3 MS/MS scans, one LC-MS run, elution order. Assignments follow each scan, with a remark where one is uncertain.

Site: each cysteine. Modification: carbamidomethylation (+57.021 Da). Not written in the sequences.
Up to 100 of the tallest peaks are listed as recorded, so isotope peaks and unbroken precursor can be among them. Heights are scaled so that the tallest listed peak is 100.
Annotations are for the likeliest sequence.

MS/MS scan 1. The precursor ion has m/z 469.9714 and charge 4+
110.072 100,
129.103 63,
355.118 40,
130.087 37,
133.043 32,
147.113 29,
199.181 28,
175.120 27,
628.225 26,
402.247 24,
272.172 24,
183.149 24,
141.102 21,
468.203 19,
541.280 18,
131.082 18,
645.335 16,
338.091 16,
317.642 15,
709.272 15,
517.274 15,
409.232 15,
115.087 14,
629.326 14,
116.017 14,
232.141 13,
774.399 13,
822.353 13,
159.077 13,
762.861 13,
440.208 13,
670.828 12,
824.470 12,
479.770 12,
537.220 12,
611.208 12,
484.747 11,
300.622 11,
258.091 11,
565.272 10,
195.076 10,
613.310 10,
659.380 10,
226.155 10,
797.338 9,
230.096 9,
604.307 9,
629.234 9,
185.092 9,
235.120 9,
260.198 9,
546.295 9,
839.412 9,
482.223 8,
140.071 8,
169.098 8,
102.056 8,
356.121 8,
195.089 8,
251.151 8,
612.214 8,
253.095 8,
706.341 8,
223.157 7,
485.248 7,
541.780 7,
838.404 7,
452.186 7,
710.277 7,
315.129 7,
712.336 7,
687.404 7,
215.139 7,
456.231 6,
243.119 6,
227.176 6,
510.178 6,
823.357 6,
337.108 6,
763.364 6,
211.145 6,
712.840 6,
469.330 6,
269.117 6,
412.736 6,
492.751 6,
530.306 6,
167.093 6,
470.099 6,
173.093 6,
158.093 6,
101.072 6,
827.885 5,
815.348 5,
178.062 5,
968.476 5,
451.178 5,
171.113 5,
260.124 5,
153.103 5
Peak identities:
ion	m/z
Imm-Q	101.072
Imm-H	110.072
y1-H2O+	129.103
y1-NH3+	130.087
a1+	133.043
y1+	147.113
b3++	178.062
y2+	260.198
internal-DQA	315.129
b3-H2O+	337.108
b3+	355.118
b3+ iso1	356.121
y7++	412.736
a4+	440.208
internal-HDQA	452.186
b4+	468.203
y8++	492.751
internal-PCHD	510.178
y9++	541.280
y9++ iso1	541.780
b5+	628.225
b5+ iso1	629.234
y6+	687.404
internal-PCHDQA	709.272
internal-PCHDQA iso1	710.277
y7+	824.470
Leading candidate: CGHLCPAPCHDQALIK (almost certain, 99%)
Matched intensity: 39%; Protein's organism: Homo sapiens; Order not fixed by the main ion series: C1-H3, P6-A7, D11-L14

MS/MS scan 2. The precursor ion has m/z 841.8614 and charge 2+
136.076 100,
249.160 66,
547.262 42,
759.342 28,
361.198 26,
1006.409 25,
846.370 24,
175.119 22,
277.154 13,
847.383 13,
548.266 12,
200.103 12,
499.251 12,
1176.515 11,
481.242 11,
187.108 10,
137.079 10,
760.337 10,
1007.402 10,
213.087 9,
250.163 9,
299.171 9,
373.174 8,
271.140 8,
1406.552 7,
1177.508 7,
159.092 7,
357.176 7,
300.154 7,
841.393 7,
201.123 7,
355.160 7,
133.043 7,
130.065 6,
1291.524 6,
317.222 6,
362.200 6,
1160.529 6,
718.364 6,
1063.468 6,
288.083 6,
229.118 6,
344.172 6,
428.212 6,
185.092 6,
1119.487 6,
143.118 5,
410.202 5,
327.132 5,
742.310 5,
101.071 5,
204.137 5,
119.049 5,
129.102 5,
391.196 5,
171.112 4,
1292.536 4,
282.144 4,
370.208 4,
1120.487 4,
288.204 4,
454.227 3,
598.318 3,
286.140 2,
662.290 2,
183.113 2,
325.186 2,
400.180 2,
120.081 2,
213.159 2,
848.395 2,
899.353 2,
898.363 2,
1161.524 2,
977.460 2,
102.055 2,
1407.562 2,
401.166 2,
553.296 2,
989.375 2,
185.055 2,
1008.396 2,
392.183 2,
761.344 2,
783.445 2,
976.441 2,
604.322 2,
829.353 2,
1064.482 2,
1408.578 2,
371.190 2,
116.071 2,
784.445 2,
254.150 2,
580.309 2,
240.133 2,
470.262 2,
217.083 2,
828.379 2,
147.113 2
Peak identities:
ion	m/z
Imm-E	102.055
Imm-C(cam)	133.043
Imm-Y	136.076
Imm-Y iso1	137.079
internal-GL-CO	143.118
Imm-W	159.092
internal-GL	171.112
y1+	175.119
internal-SP	185.092
internal-LD-CO	201.123
internal-PD	213.087
internal-LD	229.118
a2+	249.160
a2+ iso1	250.163
b2+	277.154
internal-N(+0.98)GL	286.140
internal-DN(+0.98)G	288.083
y2-NH3+	344.172
y2+	361.198
y2+ iso1	362.200
b3+	392.183
internal-LDN(+0.98)G	401.166
y4+	547.262
y4+ iso1	548.266
y5+	662.290
y6-NH3+	742.310
y6+	759.342
y7-NH3+	829.353
y7+	846.370
y8-NH3+	989.375
y8+	1006.409
y9+	1119.487
y9+ iso1	1120.487
y10+	1176.515
y10+ iso1	1177.508
y12+	1406.552
y12+ iso1	1407.562
y12+ iso2	1408.578
Leading candidate: YLDN(+0.98)GLCSPDGEWR (almost certain, 99%)
Matched intensity: 64%; Protein's organism: Homo sapiens; Order not fixed by the main ion series: Y1-L2, G11-E12

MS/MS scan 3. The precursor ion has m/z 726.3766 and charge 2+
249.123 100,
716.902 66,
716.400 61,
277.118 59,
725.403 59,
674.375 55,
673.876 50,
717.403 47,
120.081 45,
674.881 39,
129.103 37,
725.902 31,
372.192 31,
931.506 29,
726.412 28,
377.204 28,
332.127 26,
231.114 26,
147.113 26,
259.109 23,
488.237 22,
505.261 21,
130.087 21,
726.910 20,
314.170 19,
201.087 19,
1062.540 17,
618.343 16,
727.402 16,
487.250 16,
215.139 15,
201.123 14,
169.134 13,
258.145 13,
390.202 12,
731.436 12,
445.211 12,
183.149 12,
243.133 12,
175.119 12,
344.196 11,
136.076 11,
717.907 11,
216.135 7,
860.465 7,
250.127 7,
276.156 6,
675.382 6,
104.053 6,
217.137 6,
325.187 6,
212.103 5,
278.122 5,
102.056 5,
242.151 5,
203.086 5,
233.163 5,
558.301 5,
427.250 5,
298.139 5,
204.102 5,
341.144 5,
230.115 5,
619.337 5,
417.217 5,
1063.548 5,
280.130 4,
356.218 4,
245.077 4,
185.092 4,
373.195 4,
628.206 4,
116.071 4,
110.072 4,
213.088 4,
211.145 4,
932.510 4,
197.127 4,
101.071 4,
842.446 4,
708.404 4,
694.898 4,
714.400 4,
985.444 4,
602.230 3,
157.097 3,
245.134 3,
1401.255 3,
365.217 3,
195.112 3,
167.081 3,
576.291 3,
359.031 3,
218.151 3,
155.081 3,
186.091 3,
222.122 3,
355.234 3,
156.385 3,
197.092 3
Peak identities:
ion	m/z
Imm-Q	101.071
a1+	102.056
Imm-M	104.053
Imm-F	120.081
y1-H2O+	129.103
y1-NH3+	130.087
y1+	147.113
internal-AE	201.087
internal-MA	203.086
internal-QT-H2O	212.103
internal-EL-CO	215.139
internal-IM-CO	217.137
internal-QT	230.115
internal-IQ	242.151
internal-EL	243.133
internal-IM	245.134
a2+	249.123
a2+ iso1	250.127
y2-H2O+	258.145
b2-H2O+	259.109
y2+	276.156
b2+	277.118
b2+ iso1	278.122
internal-AEL	314.170
internal-MAE	332.127
internal-LIQ	355.234
internal-ELI	356.218
b3-H2O+	372.192
b3-H2O+ iso1	373.195
y3+	377.204
b3+	390.202
internal-IMAE	445.211
y4-H2O+	487.250
y4-NH3+	488.237
y4+	505.261
y5+	618.343
y6-NH3+	714.400
y6+	731.436
y7+	860.465
y8+	931.506
y8+ iso1	932.510
y9+	1062.540
y9+ iso1	1063.548
Leading candidate: EFIMAELIQTEK (more likely than not, 65%) / EFIMAELLQTEK (less likely, 30%)

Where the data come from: Sample from Homo sapiens. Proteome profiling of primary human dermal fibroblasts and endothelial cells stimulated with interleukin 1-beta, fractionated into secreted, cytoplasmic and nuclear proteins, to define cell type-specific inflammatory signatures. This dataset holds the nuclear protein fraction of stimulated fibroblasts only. The sample: material: fibroblast cells; treatment: interleukin 1-beta; extract: nuclear protein fraction; method: data-dependent LC-MS/MS, Q Exactive, label-free. Digestion was done with trypsin. Fragmentation | HCD.